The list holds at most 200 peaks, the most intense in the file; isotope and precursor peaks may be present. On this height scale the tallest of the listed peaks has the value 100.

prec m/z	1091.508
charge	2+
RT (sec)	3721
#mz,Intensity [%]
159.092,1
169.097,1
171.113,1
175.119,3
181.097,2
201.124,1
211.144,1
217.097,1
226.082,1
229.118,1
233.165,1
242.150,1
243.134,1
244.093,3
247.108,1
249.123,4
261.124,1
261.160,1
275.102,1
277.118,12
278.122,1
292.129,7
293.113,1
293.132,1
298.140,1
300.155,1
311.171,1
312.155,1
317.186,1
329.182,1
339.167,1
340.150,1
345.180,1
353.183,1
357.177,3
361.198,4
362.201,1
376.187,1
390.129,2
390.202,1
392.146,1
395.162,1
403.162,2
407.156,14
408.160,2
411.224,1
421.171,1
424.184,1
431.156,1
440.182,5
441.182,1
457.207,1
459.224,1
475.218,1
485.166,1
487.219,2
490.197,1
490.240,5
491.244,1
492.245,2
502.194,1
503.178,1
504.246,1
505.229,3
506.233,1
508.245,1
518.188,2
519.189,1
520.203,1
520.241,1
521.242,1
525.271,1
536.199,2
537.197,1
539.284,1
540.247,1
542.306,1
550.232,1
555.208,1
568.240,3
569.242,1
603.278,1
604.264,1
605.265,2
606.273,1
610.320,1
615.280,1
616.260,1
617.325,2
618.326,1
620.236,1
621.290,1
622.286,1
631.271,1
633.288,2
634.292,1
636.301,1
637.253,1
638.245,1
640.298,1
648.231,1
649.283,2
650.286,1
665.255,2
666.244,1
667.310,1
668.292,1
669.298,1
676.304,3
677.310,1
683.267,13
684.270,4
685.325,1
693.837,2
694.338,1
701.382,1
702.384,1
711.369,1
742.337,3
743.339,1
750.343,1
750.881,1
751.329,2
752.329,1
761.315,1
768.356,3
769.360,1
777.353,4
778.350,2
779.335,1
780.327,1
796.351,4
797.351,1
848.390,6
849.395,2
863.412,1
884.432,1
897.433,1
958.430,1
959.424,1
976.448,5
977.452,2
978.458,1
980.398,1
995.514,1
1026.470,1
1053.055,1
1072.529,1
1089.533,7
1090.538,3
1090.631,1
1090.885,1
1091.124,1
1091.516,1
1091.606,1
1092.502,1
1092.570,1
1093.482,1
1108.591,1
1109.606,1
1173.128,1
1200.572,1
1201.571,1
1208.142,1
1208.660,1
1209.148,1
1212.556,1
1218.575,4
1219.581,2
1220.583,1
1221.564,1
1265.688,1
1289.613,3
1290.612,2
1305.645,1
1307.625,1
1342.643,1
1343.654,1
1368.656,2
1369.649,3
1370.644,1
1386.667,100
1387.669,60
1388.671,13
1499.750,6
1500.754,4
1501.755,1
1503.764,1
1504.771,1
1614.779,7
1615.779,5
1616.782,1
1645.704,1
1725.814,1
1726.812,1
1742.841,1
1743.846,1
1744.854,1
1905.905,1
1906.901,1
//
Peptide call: FEYQDIPAELQATADEWR
Estimated confidence: 0.99
Mods: none; Monoisotopic mass: 2181.0015 Da; From protein: Elongation factor G (fusA, Q0K611); Location: 202-219; Neutral mass: 2181.001 Da; Residues whose order the peaks leave open: F1-E2
Assigned peaks:
Imm-W 159.092
int(PA) 169.097
y1 175.119
int(DI-CO) 201.124
int(IP) 211.144
int(DI) 229.118
int(LQ) 242.150
int(EL) 243.134
int(QD) 244.093
a2 249.123
int(EY-H2O) 275.102
b2 277.118
b2 iso1 278.122
int(YQ) 292.129
int(EY) 293.113
int(YQ) iso1 293.132
int(PAE) 298.140
int(QDI) 357.177
y2 361.198
y2 iso1 362.201
int(EYQ-H2O) 403.162
int(YQD) 407.156
int(YQD) iso1 408.160
int(IPAE) 411.224
int(EYQ) 421.171
int(DEW) 431.156
b3 440.182
b3 iso1 441.182
y3 490.240
y3 iso1 491.244
int(ADEW) 502.194
int(YQDI) 520.241
int(YQDI) iso1 521.242
int(EYQD) 536.199
int(PAELQ) 539.284
a4 540.247
b4-H2O 550.232
b4 568.240
b4 iso1 569.242
y4 605.265
y4 iso1 606.273
int(PAELQA) 610.320
y11-H2O(2+) 636.301
b5-H2O 665.255
b5-NH3 666.244
y5 676.304
y5 iso1 677.310
b5 683.267
b5 iso1 684.270
y12-NH3(2+) 685.325
y12(2+) 693.837
y12(2+) iso1 694.338
a6 768.356
a6 iso1 769.360
y6 777.353
y6 iso1 778.350
b6 796.351
b6 iso1 797.351
y7 848.390
y7 iso1 849.395
y15-NH3(2+) 863.412
y8-H2O 958.430
y8-NH3 959.424
y8 976.448
y8 iso1 977.452
y8 iso2 978.458
y9 1089.533
y9 iso1 1090.538
parent(2+) 1091.516
b9 1093.482
y10-H2O 1200.572
y10-H2O iso1 1201.571
y10 1218.575
y10 iso1 1219.581
y10 iso2 1220.583
y11 1289.613
y11 iso1 1290.612
y12-H2O 1368.656
y12-NH3 1369.649
y12-NH3 iso1 1370.644
y12 1386.667
y12 iso1 1387.669
y12 iso2 1388.671
y13 1499.750
y13 iso1 1500.754
y13 iso2 1501.755
y14 1614.779
y14 iso1 1615.779
y14 iso2 1616.782
y15-NH3 1725.814
y15-NH3 iso1 1726.812
y15 1742.841
y15 iso1 1743.846
y15 iso2 1744.854
y16 1905.905
y16 iso1 1906.901

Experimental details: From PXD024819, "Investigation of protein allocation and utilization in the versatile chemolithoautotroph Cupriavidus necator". Sample species: Cupriavidus necator H16. enzyme=trypsin. MS instrument: Q Exactive HF | fragmentation: HCD.